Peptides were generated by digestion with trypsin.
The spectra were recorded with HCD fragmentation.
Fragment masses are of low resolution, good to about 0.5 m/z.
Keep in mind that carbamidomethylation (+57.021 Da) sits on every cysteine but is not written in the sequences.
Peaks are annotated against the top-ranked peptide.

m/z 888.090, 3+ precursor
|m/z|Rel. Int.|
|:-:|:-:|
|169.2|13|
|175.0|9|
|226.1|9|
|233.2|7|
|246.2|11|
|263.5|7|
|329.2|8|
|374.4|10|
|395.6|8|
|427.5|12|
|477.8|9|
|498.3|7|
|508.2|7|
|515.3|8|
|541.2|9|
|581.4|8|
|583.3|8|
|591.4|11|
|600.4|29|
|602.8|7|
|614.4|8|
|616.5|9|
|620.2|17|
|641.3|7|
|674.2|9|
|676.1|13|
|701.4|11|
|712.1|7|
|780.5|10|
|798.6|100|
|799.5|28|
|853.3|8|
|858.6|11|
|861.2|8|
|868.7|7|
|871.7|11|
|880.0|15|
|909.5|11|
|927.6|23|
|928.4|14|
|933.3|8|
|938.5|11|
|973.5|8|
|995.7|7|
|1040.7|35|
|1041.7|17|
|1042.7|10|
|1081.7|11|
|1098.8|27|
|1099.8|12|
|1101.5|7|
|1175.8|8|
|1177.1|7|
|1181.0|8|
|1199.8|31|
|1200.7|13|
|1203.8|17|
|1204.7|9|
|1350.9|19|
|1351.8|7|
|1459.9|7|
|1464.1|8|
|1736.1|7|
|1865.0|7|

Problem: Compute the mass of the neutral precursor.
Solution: Applying (m/z − 1.00728) × 3 yields 2661.248 Da.

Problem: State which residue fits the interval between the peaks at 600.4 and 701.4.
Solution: Measured gap 101.0 versus residue mass 101.0: a match to threonine (T).

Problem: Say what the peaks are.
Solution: {"169.2": "b(2)-18", "175.0": "y(1)", "246.2": "y(2)", "374.4": "y(3)", "581.4": "a(6)", "591.4": "b(6)-18", "600.4": "y(5)", "676.1": "b(12)(2+)", "701.4": "y(6)", "780.5": "b(8)", "798.6": "y(7)", "799.5": "y(7) 13C", "909.5": "b(9)-18 or y(8)-18", "927.6": "y(8) or b(9)", "933.3": "b(17)(2+) or y(16)-18(2+)", "1040.7": "b(10)", "1081.7": "y(10)-17", "1098.8": "y(10)", "1099.8": "y(10) 13C", "1175.8": "a(11)", "1199.8": "y(11)", "1200.7": "y(11) 13C", "1203.8": "b(11)", "1204.7": "b(11) 13C", "1350.9": "b(12)", "1351.8": "b(12) 13C", "1459.9": "y(13)", "1464.1": "b(13)", "1865.0": "b(17)"}

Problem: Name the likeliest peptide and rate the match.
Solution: ADLTHAGNFLYM(+15.99)LTGNEPTPEQAR 99%

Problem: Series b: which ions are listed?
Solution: b8, b10, b11, b12, b13 and b17.

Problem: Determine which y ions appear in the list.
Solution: y1, y2, y3, y5, y6, y7, y10, y11 and y13.

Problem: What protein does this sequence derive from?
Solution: Citrate synthase (gltA, Q9RWB2), residues 150 to 173.

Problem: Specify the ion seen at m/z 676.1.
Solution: m/z 676.1 corresponds to b(12)(2+), i.e. the first 12 residues (ADLTHAGNFLYM), charge 2+.